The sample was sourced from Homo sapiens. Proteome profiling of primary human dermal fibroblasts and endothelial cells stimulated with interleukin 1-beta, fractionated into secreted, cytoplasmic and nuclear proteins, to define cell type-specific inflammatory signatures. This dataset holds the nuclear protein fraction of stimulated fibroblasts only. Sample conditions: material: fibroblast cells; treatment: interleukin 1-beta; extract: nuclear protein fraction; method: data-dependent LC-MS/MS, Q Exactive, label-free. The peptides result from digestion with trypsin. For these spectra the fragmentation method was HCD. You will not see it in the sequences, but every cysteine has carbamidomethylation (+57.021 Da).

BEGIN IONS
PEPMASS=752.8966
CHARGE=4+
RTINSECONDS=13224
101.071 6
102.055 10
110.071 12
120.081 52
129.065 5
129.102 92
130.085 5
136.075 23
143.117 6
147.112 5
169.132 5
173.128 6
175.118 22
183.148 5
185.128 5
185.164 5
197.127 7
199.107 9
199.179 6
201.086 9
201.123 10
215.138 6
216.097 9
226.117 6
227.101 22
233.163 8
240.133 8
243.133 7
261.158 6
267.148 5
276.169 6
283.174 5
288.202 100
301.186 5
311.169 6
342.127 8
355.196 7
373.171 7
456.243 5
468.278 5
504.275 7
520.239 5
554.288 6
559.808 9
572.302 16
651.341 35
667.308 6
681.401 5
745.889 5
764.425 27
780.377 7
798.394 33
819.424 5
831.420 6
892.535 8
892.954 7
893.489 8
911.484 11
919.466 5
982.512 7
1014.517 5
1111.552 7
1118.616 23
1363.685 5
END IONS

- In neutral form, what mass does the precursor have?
  The calculation (m/z − 1.00728) × 4 returns 3007.557 Da.

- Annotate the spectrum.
  y1 +R = 175.118, y2 +L = 288.202, y4 +TD = 504.275, y5 +F = 651.341, y6 +L = 764.425, y9 +PEK = 1118.616, y9^2+ = 559.808, y12^2+ +KED = 745.889, y13^2+ +F = 819.424, y14^2+ +F = 892.954, b2 +AG = 129.065, b3 +S = 216.097, b6 +LKD = 572.302, b8 +PE = 798.394, b9 +I = 911.484, b9^2+ = 456.243, b10 +A = 982.512, b11 +E = 1111.552, b4-H2O = 311.169, b6-H2O = 554.288, b8-H2O = 780.377, a2 = 101.071, SL-CO internal = 173.128, IA internal = 185.128, PE-CO internal = 199.107, AE internal = 201.086, SL internal = 201.123, EI-CO internal = 215.138, PE internal = 227.101, LF-CO internal = 233.163, EI internal = 243.133, LF internal = 261.158, FK internal = 276.169, DPE internal = 342.127, PEK internal = 355.196, KED internal = 373.171, PEKL internal = 468.278, FKED internal = 520.239, imm E = 102.055, imm F = 120.081

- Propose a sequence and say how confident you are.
  #1 AGSLKDPEIAELFFKEDPEKLFTDLR | 99%